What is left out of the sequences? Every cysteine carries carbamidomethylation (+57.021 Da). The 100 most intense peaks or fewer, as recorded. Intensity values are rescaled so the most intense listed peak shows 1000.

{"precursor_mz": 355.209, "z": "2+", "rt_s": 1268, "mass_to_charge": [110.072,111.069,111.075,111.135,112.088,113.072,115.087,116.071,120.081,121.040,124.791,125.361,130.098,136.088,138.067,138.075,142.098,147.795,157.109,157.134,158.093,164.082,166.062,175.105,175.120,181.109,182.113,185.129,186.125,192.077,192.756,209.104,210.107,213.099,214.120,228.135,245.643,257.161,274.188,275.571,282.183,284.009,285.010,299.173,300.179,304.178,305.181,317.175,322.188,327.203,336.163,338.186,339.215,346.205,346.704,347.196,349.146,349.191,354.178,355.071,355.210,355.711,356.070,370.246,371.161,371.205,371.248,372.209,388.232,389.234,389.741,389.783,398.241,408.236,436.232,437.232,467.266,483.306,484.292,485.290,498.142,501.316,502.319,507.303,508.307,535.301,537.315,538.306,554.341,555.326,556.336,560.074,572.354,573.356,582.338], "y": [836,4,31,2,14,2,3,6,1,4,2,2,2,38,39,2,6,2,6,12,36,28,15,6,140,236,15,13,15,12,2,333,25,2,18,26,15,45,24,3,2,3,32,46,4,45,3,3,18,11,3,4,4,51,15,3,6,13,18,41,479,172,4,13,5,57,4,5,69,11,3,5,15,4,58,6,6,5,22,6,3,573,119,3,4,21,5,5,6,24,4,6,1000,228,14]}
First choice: HALNVR (prob. 99%)
Modifications: none
Calculated monoisotopic mass: 708.4031 Da
Intensity explained: 92%
Organism: Homo sapiens
Order taken from the database: none
Explained peaks: imm. H (110.072); imm. H 13C (111.075); imm. R-17 (112.088); y1-18 (157.109); internal-AL-28 (157.134); y1-17 (158.093); y1 (175.120); a2 (181.109); a2 13C (182.113); internal-AL (185.129); internal-NV-28 (186.125); b2 (209.104); b2 13C (210.107); internal-NV (214.120); internal-LN (228.135); y2-17 (257.161); y2 (274.188); internal-ALN (299.173); internal-ALN 13C (300.179); b3-18 (304.178); b3-18 13C (305.181); b3 (322.188); internal-LNV (327.203); prec-18^2+ (346.205); prec-18^2+ 13C (346.704); prec^2+ (355.210); prec^2+ 13C (355.711); y3-17 (371.205); y3-17 13C (372.209); y3 (388.232); y3 13C (389.234); internal-ALNV (398.241); a4 (408.236); b4 (436.232); b4 13C (437.232); y4-18 (483.306); y4-17 (484.292); y4 (501.316); y4 13C (502.319); a5 (507.303); b5 (535.301); y5-17 (555.326); y5 (572.354); y5 13C (573.356)

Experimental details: The specimen is from Homo sapiens. The proteins had been digested by trypsin. Fragmentation = HCD.